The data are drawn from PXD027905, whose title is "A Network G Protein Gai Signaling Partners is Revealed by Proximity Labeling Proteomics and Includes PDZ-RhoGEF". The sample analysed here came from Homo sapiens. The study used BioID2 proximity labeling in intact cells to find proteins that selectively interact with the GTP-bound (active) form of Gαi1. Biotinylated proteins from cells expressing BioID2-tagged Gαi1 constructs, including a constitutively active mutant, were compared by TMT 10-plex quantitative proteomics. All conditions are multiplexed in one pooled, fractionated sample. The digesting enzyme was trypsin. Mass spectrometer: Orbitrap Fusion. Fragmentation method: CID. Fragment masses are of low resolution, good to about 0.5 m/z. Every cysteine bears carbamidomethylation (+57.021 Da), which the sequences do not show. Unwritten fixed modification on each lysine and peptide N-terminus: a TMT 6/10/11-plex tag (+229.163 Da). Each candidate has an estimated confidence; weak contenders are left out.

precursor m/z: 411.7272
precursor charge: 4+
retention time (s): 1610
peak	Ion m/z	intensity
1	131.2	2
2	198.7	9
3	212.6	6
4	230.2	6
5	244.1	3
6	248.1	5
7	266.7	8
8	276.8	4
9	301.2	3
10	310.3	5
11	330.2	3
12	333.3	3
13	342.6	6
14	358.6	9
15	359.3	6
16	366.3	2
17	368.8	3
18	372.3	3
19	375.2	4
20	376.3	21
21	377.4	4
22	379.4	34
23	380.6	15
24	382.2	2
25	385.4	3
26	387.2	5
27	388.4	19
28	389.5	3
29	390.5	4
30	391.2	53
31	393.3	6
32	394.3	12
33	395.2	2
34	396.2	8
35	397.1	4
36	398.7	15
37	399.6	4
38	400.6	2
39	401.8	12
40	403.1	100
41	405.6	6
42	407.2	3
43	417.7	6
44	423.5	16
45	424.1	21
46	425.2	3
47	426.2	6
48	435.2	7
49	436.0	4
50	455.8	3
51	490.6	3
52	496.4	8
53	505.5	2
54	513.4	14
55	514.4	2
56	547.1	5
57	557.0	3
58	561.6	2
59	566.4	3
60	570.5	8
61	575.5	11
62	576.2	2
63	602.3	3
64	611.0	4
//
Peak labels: y2^2+ +KR = 266.7; y4^2+ +NE = 388.4; y8^2+ = 575.5; b2 +GH = 424.1; b2 iso1 = 425.2
ID: GHAGTTDNEKR
Match confidence: 99%
Modifications: only the fixed ones
Formula: C62[13C]8H116N20[15N]2O23
Theoretical neutral mass: 1642.8793 Da
Matched intensity: 11%
Bonds covered: 4 of 10
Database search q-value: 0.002
Organism: Homo sapiens
Order not shown by the fragments: G1-H2, G4-D7, N8-E9, K10-R11